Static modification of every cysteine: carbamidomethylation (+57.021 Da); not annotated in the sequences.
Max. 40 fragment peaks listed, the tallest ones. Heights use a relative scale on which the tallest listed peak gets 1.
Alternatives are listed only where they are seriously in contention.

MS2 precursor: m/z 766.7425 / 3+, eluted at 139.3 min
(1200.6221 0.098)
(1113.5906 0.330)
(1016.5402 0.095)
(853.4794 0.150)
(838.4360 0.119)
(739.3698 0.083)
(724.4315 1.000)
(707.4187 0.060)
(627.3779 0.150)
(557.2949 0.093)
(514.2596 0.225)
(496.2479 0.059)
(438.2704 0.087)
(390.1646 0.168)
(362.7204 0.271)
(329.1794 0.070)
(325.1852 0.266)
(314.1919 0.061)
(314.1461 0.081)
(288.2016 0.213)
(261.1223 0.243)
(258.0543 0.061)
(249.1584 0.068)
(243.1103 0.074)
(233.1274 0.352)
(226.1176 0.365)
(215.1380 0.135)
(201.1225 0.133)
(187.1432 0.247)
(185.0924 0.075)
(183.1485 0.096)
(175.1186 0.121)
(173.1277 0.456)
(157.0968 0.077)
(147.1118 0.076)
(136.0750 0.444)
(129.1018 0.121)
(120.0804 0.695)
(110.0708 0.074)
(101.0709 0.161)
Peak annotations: y1 +R = 175.1186 | y2 +L = 288.2016 | y5 +PLE = 627.3779 | y5++ = 314.1919 | y6 +P = 724.4315 | y6++ = 362.7204 | y7 +E = 853.4794 | y8 +Y = 1016.5402 | y9 +P = 1113.5906 | y9++ = 557.2949 | y10 +S = 1200.6221 | b2 +SI = 201.1225 | b3 +Q = 329.1794 | b5 +NA = 514.2596 | b7 +PQ = 739.3698 | b8 +V = 838.4360 | b5-H2O = 496.2479 | a2 = 173.1277 | SP-CO internal = 157.0968 | SP internal = 185.0924 | PQ internal = 226.1176 | PY-CO internal = 233.1274 | PY internal = 261.1223 | QNA internal = 314.1461 | PQV internal = 325.1852 | PYE internal = 390.1646 | PQVL internal = 438.2704 | Imm-Q = 101.0709 | Imm-F = 120.0804 | Imm-Y = 136.0750
Best hit: SIQNAPQVLFSPYEPPLELR 0.99
Modifications: none
Molecular formula: C106H164N26O31
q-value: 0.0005
Measured neutral mass: 2297.206 Da

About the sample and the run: The protease used was trypsin. Fragmentation by HCD; spectra measured on Q Exactive.